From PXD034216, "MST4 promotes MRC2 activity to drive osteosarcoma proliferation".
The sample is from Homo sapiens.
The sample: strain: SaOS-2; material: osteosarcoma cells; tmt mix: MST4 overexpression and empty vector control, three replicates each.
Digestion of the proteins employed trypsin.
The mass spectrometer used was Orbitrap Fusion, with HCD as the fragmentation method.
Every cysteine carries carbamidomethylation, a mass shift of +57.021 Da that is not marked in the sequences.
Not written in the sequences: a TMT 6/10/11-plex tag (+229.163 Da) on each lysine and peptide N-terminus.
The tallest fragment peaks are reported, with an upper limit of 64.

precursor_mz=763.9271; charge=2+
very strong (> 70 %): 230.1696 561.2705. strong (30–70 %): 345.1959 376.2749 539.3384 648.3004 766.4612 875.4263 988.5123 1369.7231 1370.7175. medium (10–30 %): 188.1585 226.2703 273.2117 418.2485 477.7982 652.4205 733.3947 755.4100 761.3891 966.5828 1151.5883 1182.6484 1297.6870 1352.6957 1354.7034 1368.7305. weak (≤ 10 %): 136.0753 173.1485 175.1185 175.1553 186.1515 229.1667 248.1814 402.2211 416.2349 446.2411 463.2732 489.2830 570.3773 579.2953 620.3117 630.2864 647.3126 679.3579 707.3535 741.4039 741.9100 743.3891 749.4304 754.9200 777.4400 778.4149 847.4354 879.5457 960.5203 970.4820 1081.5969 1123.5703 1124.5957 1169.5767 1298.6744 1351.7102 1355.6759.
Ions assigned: 376.2749 y1 +K; 539.3384 y2 +Y; 652.4205 y3 +L; 766.4612 y4 +N; 879.5457 y5 +I; 966.5828 y6 +S; 1081.5969 y7 +D; 1182.6484 y8 +T; 345.1959 b1 +D; 446.2411 b2 +T; 561.2705 b3 +D; 648.3004 b4 +S; 761.3891 b5 +I; 875.4263 b6 +N; 988.5123 b7 +L; 1151.5883 b8 +Y; 749.4304 y4-17; 630.2864 b4-18; 418.2485 a2; 733.3947 a5; 847.4354 a6; 960.5203 a7; 754.9200 precursor-18^2; 755.4100 precursor-17^2; 136.0753 Imm-Y; 230.1696 whole tag
Proposed sequence: DTDSINLYK
Confidence in the match: 0.99
Modifications: only the fixed ones
Elemental formula: C62[13C]8H113N13[15N]2O22
Monoisotopic mass: 1525.8394 Da
Share of listed intensity explained: 66%
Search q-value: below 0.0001
Organism: Homo sapiens
Measured neutral mass: 1525.840 Da
Residues the ladder does not order: none